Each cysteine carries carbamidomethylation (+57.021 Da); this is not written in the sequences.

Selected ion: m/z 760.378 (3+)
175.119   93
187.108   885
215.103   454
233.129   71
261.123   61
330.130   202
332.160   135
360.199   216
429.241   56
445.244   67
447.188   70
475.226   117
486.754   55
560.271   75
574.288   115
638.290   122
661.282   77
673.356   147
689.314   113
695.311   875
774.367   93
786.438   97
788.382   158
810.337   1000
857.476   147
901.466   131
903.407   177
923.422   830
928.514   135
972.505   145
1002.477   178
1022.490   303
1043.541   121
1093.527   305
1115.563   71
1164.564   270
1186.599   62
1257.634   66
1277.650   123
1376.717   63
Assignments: {"175.119": "y1 +R", "360.199": "y3 +NA", "475.226": "y4 +D", "638.290": "y5 +Y", "695.311": "y6 +G", "810.337": "y7 +N[+0.9840]", "923.422": "y8 +L", "1022.490": "y9 +V", "1093.527": "y10 +A", "1164.564": "y11 +A", "1277.650": "y12 +L", "1376.717": "y13 +V", "215.103": "b2 +DV", "330.130": "b3 +D", "661.282": "b6 +PYA", "774.367": "b7 +L", "903.407": "b8 +E", "1002.477": "b9 +V", "1115.563": "b10 +L", "1186.599": "b11 +A", "1257.634": "b12 +A", "187.108": "a2", "233.129": "int PY-CO", "261.123": "int PY", "332.160": "int PYA", "445.244": "int PYAL", "447.188": "int DPYA", "574.288": "int PYALE", "673.356": "int PYALEV"}
First choice: DVDPYALEVLAAVLN[+0.9840]GYDNAR (prob. 99%)
Mods: deamidation on N15
Chemical formula: C101H155N25O35
Calculated mass: 2278.1117 Da
Matched intensity: 85%
Backbone bonds with an ion: 16 of 20
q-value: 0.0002
Source protein: Insulinase family protein (H16_A0364, Q0KEQ6)
Taxon: Cupriavidus necator
Neutral mass: 2278.112 Da

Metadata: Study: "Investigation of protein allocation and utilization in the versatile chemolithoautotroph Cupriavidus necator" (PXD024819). Derived from Cupriavidus necator H16. The study asks how the chemolithoautotroph Cupriavidus necator H16 allocates its proteome across growth conditions. Cells were grown in chemostats limited by fructose, formate, succinate or ammonium, with the dilution (growth) rate raised stepwise from 0.05 to 0.25 per hour. Steady-state proteomes were quantified label-free and used to constrain a resource balance analysis model. Conditions of this sample: strain: H16 (DSM 428); genome: GCA_000009285.2; material: whole cells; setting: chemostat steady state; medium: minimal medium, ammonium limitation (fructose carbon source); dilution rate: 0.25 per hour. Digest: trypsin. Instrument: Q Exactive HF, HCD.